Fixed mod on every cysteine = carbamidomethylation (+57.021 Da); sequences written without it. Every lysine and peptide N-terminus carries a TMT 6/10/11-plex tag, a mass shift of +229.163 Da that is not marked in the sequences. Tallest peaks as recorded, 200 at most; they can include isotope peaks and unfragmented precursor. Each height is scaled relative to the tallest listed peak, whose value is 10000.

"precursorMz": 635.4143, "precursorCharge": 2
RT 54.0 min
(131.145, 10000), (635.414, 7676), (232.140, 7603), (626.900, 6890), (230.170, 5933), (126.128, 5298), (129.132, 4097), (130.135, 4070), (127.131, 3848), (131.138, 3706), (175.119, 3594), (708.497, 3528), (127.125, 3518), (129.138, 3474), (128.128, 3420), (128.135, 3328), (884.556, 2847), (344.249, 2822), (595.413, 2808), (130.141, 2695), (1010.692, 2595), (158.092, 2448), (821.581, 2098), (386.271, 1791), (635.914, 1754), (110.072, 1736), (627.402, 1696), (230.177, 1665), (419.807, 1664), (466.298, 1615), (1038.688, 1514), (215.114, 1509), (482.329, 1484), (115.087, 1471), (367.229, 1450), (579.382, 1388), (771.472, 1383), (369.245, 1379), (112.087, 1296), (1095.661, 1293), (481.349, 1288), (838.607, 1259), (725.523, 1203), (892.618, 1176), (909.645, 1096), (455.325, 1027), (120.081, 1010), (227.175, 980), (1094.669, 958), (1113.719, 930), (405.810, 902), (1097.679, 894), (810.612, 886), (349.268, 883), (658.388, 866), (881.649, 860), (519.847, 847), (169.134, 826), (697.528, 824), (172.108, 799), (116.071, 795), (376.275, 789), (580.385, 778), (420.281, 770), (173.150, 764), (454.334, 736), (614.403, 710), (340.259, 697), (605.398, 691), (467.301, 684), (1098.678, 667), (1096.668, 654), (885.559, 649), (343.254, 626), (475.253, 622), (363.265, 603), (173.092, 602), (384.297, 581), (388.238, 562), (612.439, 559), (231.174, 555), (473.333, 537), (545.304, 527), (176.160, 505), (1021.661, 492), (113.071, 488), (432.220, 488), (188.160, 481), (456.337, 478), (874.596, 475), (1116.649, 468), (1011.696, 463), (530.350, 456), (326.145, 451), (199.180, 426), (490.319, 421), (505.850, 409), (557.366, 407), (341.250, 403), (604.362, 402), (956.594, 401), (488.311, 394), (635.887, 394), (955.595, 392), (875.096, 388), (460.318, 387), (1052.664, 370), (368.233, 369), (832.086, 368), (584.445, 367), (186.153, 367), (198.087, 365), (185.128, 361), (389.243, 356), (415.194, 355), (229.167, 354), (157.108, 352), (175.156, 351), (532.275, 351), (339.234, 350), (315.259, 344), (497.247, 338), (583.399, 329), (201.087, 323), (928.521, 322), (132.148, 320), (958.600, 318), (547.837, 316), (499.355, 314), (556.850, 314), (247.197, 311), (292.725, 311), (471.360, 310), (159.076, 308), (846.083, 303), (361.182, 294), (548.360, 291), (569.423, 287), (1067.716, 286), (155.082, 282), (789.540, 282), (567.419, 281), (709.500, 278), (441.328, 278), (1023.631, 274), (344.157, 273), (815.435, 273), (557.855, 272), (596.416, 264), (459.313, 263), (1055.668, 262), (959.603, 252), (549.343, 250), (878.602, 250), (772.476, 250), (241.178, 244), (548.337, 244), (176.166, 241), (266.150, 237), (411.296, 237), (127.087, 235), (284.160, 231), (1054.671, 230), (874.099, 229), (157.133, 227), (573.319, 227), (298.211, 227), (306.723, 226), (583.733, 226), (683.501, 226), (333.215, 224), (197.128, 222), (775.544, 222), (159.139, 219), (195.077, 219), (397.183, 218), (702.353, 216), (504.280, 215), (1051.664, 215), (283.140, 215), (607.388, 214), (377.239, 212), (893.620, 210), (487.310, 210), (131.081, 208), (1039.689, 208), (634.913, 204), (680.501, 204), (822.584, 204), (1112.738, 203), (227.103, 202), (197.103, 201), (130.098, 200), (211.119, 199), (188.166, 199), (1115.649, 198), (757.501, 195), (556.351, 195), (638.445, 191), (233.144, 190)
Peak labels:
* 175.119 = y1 +R
* 232.140 = y2 +G
* 361.182 = y3 +E
* 432.220 = y4 +A
* 545.304 = y5 +L
* 658.388 = y6 +L
* 771.472 = y7 +I
* 884.556 = y8 +I
* 386.271 = b1 +R
* 499.355 = b2 +I
* 612.439 = b3 +I
* 725.523 = b4 +L
* 363.265 = b4 2+
* 838.607 = b5 +L
* 419.807 = b5 2+
* 909.645 = b6 +A
* 455.325 = b6 2+
* 1038.688 = b7 +E
* 519.847 = b7 2+
* 548.360 = b8 2+ +G
* 157.108 = y1-H2O
* 158.092 = y1-NH3
* 215.114 = y2-NH3
* 344.157 = y3-NH3
* 415.194 = y4-NH3
* 481.349 = b2-H2O
* 482.329 = b2-NH3
* 595.413 = b3-NH3
* 708.497 = b4-NH3
* 821.581 = b5-NH3
* 411.296 = b5-NH3 2+
* 892.618 = b6-NH3
* 1021.661 = b7-NH3
* 471.360 = a2
* 584.445 = a3
* 697.528 = a4
* 810.612 = a5
* 881.649 = a6
* 1010.692 = a7
* 626.900 = prec-NH3 2+
* 635.414 = prec 2+
* 157.133 = internal-LA-CO
* 173.092 = internal-AE-CO
* 185.128 = internal-LA
* 199.180 = internal-II-CO
* 201.087 = internal-AE
* 227.175 = internal-II
* 298.211 = internal-LLA
* 340.259 = internal-IIL
* 112.087 = Imm-R-NH3
* 230.170 = cleaved tag
* 126.128 = reporter
* 127.125 = reporter
* 127.131 = reporter
* 128.128 = reporter
* 128.135 = reporter
* 129.132 = reporter
* 129.138 = reporter
* 130.135 = reporter
* 130.141 = reporter
* 131.138 = reporter
* 131.145 = reporter
* 132.148 = reporter M+1
* 231.174 = cleaved tag M+1
* 233.144 = y2 M+1
* 596.416 = b3-NH3 M+1
* 627.402 = prec-NH3 2+ M+1
* 635.914 = prec 2+ M+1
* 709.500 = b4-NH3 M+1
* 772.476 = y7 M+1
* 822.584 = b5-NH3 M+1
* 885.559 = y8 M+1
* 893.620 = b6-NH3 M+1
* 1011.696 = a7 M+1
* 1039.689 = b7 M+1
Best match: RIILLAEGR
Probability correct: 99%
Modified residues: only the fixed ones
Theoretical neutral mass: 1268.8131 Da
Cleavages seen: 8 of 8
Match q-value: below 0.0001
Protein match: Adenosylhomocysteinase (AHCY, P23526)
Position in protein: 335-343
Species: Homo sapiens
Measured neutral mass: 1268.814 Da
Looks chimeric with: LIISTPNQR/2 at m/z 635.89, with b2 456.337, b3 569.423, y6 702.353, b5 757.501, y7 815.435, y8 928.521

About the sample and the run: Sample source (organism): Homo sapiens. Human cells were infected with SARS-CoV-2 and their proteome and translatome were profiled at 2, 6, 10 and 24 hours after infection. Samples were multiplexed with TMT labelling, with a bridge channel of control sample, and the pooled multiplex was fractionated by high-pH reversed-phase chromatography. Sample details: run type: fraction series; material: cells; fraction: 7. Proteolytic enzyme: trypsin. These are HCD spectra acquired on Q Exactive HF.